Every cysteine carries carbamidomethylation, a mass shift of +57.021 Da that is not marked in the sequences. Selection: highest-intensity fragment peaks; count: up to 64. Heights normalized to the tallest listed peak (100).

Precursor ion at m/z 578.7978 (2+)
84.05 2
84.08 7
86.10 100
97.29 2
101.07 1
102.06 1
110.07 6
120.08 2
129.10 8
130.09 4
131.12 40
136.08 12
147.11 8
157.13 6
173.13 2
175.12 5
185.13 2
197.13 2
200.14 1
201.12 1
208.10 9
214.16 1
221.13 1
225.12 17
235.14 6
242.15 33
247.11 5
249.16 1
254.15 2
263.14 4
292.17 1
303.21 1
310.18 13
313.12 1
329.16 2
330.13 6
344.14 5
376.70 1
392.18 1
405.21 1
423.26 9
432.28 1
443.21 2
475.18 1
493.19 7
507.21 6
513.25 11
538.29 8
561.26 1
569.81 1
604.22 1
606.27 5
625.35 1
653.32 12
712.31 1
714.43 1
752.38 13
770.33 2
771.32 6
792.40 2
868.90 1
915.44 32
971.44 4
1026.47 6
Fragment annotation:
- 147.11: y(1)
- 310.18: y(2)
- 423.26: y(3)
- 538.29: y(4)
- 653.32: y(5)
- 752.38: y(6)
- 376.70: y(6)(2+)
- 915.44: y(7)
- 242.15: b(2)
- 405.21: b(3)
- 129.10: y(1)-H2O
- 130.09: y(1)-NH3
- 292.17: y(2)-H2O
- 1026.47: y(8)-NH3
- 513.25: y(8)-H2O(2+)
- 225.12: b(2)-NH3
- 214.16: a(2)
- 235.14: int(YV-CO)
- 263.14: int(YV)
- 330.13: int(VDD)
- 344.14: int(DDL)
- 392.18: int(DLY)
- 443.21: int(VDDL)
- 493.19: int(YVDD)
- 507.21: int(DDLY)
- 84.05: imm(Q-NH3)
- 84.08: imm(K-NH3)
- 86.10: imm(L/I)
- 101.07: imm(Q)
- 136.08: imm(Y)
Proposed sequence: LQYVDDLYK [secure, 99%]
Mods: none | Formula: C54H81N11O17 | Precursor mass error: -0.1 ppm | Bond coverage: 7 of 8 | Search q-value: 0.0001 | From protein: Inner membrane complex protein IMC2A (TGGT1_228170, S7UX86) | Location: 603-611 | Species: Toxoplasma gondii

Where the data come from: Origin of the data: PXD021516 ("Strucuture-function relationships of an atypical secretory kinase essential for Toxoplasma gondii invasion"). In terms of species, the sample is from Toxoplasma gondii GT1. For digestion, trypsin was used. The data come from Q Exactive Plus.